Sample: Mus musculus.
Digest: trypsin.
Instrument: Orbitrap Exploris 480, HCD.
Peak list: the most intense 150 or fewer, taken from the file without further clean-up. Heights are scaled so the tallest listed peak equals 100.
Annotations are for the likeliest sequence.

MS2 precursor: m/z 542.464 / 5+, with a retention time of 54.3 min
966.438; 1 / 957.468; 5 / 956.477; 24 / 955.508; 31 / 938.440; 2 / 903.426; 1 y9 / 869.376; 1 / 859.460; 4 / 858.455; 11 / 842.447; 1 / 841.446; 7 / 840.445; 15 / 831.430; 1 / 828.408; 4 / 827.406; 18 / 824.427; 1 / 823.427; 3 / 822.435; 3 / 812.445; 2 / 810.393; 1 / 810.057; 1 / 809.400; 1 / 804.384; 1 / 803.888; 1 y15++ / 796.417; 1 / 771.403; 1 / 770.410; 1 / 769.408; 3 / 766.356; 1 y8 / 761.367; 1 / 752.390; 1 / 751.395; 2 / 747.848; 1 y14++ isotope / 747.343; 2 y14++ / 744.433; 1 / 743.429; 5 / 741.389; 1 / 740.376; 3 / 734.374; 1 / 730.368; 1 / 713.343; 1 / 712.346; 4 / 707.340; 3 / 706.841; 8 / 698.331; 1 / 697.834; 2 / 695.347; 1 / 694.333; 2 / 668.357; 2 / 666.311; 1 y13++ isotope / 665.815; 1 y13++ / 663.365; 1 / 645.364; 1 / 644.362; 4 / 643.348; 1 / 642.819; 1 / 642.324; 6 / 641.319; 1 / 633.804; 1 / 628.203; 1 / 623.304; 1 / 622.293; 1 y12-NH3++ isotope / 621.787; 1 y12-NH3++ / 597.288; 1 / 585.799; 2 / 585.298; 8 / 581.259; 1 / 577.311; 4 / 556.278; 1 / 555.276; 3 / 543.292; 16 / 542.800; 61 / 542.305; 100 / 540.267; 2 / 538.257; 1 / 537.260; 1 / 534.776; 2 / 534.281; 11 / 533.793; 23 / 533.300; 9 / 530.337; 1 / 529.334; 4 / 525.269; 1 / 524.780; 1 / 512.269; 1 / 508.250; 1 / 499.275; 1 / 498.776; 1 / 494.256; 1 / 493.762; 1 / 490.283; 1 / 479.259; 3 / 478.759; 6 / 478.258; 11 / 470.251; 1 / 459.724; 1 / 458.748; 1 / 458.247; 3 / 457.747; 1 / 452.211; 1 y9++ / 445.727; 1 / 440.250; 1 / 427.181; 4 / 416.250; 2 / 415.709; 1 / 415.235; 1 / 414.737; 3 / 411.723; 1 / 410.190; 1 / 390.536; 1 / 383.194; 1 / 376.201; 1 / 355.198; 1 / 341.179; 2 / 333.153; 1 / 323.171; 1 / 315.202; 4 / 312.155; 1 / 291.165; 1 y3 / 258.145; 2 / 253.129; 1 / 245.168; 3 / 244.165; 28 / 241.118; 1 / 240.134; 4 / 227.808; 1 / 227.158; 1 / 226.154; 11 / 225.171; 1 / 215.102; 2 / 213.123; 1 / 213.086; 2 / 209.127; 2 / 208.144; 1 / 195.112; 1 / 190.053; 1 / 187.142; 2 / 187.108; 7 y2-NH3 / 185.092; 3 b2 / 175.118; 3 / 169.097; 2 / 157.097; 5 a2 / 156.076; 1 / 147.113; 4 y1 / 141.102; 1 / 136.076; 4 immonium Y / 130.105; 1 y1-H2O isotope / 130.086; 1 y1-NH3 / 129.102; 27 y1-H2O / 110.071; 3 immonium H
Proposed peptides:
1. SPPSAGSHQGPVIYAQLDHSGGHHSGK - 0.90
Calculated mass: 2707.2851 Da
Backbone bonds with an ion: 8 of 26
Source protein: Myelin protein zero-like protein 1 (Mpzl1, Q3TEW6)
Taxon: Mus musculus
Neutral mass: 2707.284 Da
Likely interfering peptide: KPDVDITAPK, charge 2, m/z 542.30; its peaks: b2 226.154, y2 244.165, y3 315.202, b3 341.179, y4 416.250, b4 440.250, y5 529.334, b5 555.276, y6 644.362, b6 668.357, y7 743.429, b7 769.408, b8 840.445, y8 858.455, y9 955.508